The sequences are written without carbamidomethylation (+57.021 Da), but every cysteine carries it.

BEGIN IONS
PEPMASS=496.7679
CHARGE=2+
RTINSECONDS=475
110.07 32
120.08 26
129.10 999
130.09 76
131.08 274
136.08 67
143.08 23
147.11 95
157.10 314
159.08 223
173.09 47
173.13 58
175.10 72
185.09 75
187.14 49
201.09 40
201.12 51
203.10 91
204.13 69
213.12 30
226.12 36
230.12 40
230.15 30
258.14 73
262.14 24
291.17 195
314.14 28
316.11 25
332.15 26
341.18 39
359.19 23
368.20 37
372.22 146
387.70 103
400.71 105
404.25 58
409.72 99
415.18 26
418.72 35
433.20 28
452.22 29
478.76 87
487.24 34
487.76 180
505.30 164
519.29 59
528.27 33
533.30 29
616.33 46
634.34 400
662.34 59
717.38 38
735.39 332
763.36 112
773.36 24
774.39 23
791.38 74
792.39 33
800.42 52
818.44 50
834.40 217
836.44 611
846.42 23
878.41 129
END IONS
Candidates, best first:
#1 GVTTETISGK [confident, 99%]
Modified residues: none
Theoretical neutral mass: 991.5186 Da
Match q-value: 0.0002
Precursor neutral mass: 991.521 Da
Order taken from the database: G1-V2
Peak assignments:
- 147.11: y1+ +K
- 204.13: y2+ +G
- 291.17: y3+ +S
- 404.25: y4+ +I
- 505.30: y5+ +T
- 634.34: y6+ +E
- 735.39: y7+ +T
- 368.20: y7++
- 836.44: y8+ +T
- 418.72: y8++
- 157.10: b2+ +GV
- 258.14: b3+ +T
- 359.19: b4+ +T
- 846.42: b9+
- 130.09: y1-NH3+
- 616.33: y6-H2O+
- 717.38: y7-H2O+
- 409.72: y8-H2O++
- 341.18: b4-H2O+
- 129.10: a2+
- 230.15: a3+
- 487.76: precursor-H2O++
- 173.13: int(VT-CO)
- 185.09: int(TT-H2O)
- 201.12: int(VT)
- 203.10: int(TT)
- 314.14: int(TTE-H2O)
- 332.15: int(TTE)
Another precursor seems to contribute: SAAEDFPQK, charge 2, m/z 496.74; its peaks: b2+ 159.08, b3+ 230.12, y3+ 372.22, y4+ 519.29, y6+ 763.36, y7+ 834.40

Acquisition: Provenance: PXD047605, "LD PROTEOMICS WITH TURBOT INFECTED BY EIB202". Sample source (organism): Scophthalmus maximus. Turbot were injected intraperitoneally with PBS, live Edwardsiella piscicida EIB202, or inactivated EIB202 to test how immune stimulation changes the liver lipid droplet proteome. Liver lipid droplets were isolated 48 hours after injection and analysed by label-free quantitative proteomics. Digest: trypsin. Instrument: Q Exactive HF; fragmentation: HCD.